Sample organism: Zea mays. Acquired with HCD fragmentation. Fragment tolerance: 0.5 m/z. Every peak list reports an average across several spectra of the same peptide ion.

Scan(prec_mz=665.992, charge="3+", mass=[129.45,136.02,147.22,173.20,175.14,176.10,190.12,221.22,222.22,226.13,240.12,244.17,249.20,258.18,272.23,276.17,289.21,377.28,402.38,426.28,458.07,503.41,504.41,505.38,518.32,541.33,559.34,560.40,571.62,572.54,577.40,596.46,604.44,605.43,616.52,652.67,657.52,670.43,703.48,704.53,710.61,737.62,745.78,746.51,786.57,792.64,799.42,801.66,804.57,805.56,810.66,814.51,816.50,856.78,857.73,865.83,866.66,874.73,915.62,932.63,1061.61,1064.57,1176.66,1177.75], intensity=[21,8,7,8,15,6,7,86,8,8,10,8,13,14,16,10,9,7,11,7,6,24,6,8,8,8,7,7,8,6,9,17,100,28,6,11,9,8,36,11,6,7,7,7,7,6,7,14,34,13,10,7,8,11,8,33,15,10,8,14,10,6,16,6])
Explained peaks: {"175.14": "y(1)", "289.21": "y(2)", "402.38": "y(3)", "503.41": "y(4)", "604.44": "y(5)", "703.48": "y(6)", "804.57": "y(7)", "932.63": "y(8)", "1061.61": "y(9)", "1176.66": "y(10)", "710.61": "y(12)++", "810.66": "y(14)++", "874.73": "y(15)++", "249.20": "b(2)", "377.28": "b(3)", "577.40": "b(5)", "1064.57": "b(9)", "272.23": "y(2)-NH3", "786.57": "y(7)-H2O", "915.62": "y(8)-NH3", "801.66": "y(14)-H2O++", "559.34": "b(5)-H2O", "560.40": "b(5)-NH3", "221.22": "a(2)", "504.41": "y(4) isotope", "605.43": "y(5) isotope", "704.53": "y(6) isotope", "805.56": "y(7) isotope", "1177.75": "y(10) isotope"}
Peptide matches:
1. TFQEADKDEQTVTTINR, 0.99
Modified residues: none
Calculated monoisotopic mass: 1994.9545 Da
Share of listed intensity explained: 62%
Bond coverage: 13 of 16
Stretches of unproven order: T1-F2, E4-A5, D6-K7